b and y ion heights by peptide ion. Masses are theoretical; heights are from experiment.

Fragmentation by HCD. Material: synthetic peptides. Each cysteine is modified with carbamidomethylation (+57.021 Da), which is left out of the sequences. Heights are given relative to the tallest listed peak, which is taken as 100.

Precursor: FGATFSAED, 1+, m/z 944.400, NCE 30
> 205.097;77 b2
> 263.087;50 y2
> 276.134;80 b3
> 334.124;30 y3
> 377.182;100 b4
> 421.157;32 y4
> 524.250;27 b5
> 568.225;41 y5
> 611.282;23 b6
> 669.273;16 y6
> 682.320;27 b7

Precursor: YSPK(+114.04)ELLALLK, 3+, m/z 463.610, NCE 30
> 147.113;33 y1
> 251.103;66 b2
> 260.197;45 y2
> 279.205;6 y5++
> 373.281;24 y3
> 444.318;87 y4
> 521.337;4 y8++
> 557.402;75 y5
> 569.863;100 y9++
> 613.379;14 y10++
> 670.486;29 y6
> 719.336;21 b5
> 799.529;16 y7
> 832.420;20 b6
> 1041.667;4 y8

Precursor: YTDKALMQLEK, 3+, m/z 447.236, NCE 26
> 147.113;16 y1
> 265.118;11 b2
> 276.155;6 y2
> 324.673;4 y5++
> 389.239;15 y3
> 412.205;2 b7++
> 476.234;1 b8++
> 480.781;17 y8++
> 508.240;4 b4
> 517.298;21 y4
> 538.294;38 y9++
> 579.277;8 b5
> 588.818;100 y10++
> 648.339;27 y5
> 692.361;14 b6
> 761.423;12 y6
> 823.402;3 b7
> 832.460;23 y7
> 951.460;2 b8
> 960.555;2 y8

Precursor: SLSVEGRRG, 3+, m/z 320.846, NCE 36
> 194.624;7 y3++
> 201.123;21 b2
> 223.135;54 y4++
> 232.140;13 y2
> 287.656;9 y5++
> 337.191;19 y6++
> 380.707;100 y7++
> 388.242;4 y3
> 437.249;9 y8++
> 445.263;7 y4
> 574.306;12 y5

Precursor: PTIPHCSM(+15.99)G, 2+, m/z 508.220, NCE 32
> 199.108;51 b2
> 223.075;13 y2
> 310.107;5 y3
> 312.192;5 b3
> 397.187;9 b7++
> 470.137;15 y4
> 546.303;6 b5
> 607.196;22 y5
> 704.249;100 y6
> 817.333;16 y7
> 918.381;13 y8

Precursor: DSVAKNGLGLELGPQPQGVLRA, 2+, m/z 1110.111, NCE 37
> 203.066;28 b2
> 246.156;11 y2
> 302.135;52 b3
> 359.240;12 y3
> 373.172;28 b4
> 515.330;23 y5
> 615.310;25 b6
> 672.331;12 b7
> 740.441;88 y7
> 965.553;50 y9
> 1022.574;100 y10
> 1135.658;52 y11
> 1264.701;44 y12
> 1377.785;15 y13
> 1434.806;43 y14